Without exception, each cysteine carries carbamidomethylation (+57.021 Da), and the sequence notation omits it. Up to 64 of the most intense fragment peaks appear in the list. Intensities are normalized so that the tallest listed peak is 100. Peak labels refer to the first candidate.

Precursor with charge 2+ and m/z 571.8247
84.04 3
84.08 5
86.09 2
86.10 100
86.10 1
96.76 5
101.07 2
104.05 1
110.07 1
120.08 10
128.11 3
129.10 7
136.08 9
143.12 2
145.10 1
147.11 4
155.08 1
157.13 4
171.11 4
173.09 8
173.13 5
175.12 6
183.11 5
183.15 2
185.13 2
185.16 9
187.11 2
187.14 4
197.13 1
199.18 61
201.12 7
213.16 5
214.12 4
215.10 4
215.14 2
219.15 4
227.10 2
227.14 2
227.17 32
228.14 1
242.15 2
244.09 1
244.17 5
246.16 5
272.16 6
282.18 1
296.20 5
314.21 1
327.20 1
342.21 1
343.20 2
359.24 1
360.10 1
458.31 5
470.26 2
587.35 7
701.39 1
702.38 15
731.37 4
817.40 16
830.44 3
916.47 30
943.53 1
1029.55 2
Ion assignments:
175.12: y1
246.16: y2
359.24: y3
458.31: y4
587.35: y5
702.38: y6
817.40: y7
916.47: y8
1029.55: y9
227.17: b2
342.21: y3-NH3
199.18: a2
157.13: internal IA-CO
185.13: internal IA
185.16: internal LV-CO
187.11: internal VD-CO
213.16: internal LV
215.10: internal VD
360.10: internal DDE
84.04: imm(E-H2O)
86.10: imm(L/I)
Hits:
1. LLVDDEVIAR, firm
Modifications: none | Chemical formula: C50H87N13O17 | Monoisotopic mass: 1141.6343 Da | Precursor mass error: +0.5 ppm | Matched intensity: 69% | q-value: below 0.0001 | From protein: Proline iminopeptidase (TRIADDRAFT_37422, B3RT61) | Stretches of unproven order: none

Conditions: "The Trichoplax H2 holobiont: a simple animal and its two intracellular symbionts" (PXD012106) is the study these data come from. Origin (species): Trichoplax sp. H2. Sample conditions: material: whole animals. The proteins had been digested by trypsin. Spectra were recorded on Q Exactive using HCD fragmentation.